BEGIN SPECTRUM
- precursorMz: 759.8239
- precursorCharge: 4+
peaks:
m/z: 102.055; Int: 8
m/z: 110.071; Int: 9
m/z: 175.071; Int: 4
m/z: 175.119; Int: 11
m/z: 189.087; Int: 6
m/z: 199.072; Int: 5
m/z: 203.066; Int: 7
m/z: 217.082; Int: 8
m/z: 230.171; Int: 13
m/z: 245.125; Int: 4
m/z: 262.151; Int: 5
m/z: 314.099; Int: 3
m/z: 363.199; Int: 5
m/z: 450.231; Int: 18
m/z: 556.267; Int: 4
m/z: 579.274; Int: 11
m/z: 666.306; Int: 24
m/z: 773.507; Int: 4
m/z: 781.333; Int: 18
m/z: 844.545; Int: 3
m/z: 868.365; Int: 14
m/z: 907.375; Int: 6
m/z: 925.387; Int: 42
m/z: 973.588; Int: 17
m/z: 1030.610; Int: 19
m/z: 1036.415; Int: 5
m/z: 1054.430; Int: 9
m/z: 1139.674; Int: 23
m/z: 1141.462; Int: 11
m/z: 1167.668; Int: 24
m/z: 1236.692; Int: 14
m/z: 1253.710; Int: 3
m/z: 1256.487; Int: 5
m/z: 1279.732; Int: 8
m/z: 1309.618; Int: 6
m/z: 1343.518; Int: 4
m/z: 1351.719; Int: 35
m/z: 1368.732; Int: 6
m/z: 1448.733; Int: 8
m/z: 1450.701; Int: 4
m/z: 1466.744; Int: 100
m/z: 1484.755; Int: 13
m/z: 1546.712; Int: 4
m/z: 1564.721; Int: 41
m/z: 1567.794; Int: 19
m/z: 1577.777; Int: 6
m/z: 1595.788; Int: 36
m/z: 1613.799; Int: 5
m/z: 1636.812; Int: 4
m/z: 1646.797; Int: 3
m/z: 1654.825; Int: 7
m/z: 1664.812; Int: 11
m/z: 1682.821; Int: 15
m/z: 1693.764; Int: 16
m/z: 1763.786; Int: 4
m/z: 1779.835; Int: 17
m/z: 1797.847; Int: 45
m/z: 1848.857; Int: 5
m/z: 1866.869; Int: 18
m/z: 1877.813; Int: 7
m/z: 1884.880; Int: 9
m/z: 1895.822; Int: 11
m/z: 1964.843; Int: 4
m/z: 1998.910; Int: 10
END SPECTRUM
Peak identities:
y(1)	175.119
y(2)	262.151
y(3)	363.199
y(4)	450.231
y(5)	579.274
y(6)	666.306
y(7)	781.333
y(8)	868.365
y(9)	925.387
y(10)	1054.430
y(11)	1141.462
y(12)	1256.487
y(13)	1343.518
b(2)	773.507
b(3)	844.545
b(4)	973.588
b(5)	1030.610
b(6)	1167.668
b(9)	1564.721
b(10)	1693.764
b(12)	1895.822
y(2)-17	245.125
y(9)-18	907.375
y(10)-18	1036.415
b(7)-98	1236.692
b(8)-98	1351.719
b(9)-98	1466.744
b(9)-18	1546.712
b(10)-98	1595.788
b(11)-98	1682.821
b(12)-98	1797.847
b(12)-18	1877.813
b(13)-98	1884.880
b(13)-18	1964.843
a(6)	1139.674
internal SD-28	175.071
internal ST	189.087
internal ES-18	199.072
internal SD	203.066
internal ES	217.082
E immonium	102.055
H immonium	110.071
whole tag	230.171
First choice: (+229.16)-WK(+229.16)AEGHS(+79.97)DDESDSEGSDSESTSR [fairly high] or (+229.16)-WK(+229.16)AEGHSDDES(+79.97)DSEGSDSESTSR [very low]
Too few site-determining ions to place the modification firmly.
Modifications: a TMT 6/10/11-plex tag on the N-terminus, a TMT 6/10/11-plex tag on K2 and phosphorylation on S7
Molecular formula: C113[13C]8H185N32[15N]2O55P
Precursor mass error: -0.2 ppm
Organism: Homo sapiens
Precursor neutral mass: 3035.266 Da
Order not fixed by the main ion series: W1-K2, S7-D9

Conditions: Source species: Homo sapiens. Sample details: strain: SPC2 induced pluripotent stem cell line; material: iPSC-derived alveolar epithelial type 2 cells; time: day 113 of differentiation; medium: CK+DCI medium, 3D Matrigel alveolospheres. Digested with trypsin. Which instrument? Q Exactive HF-X. The peak lists were processed by MaxQuant, which moves fragments of known charge to their 1+ m/z.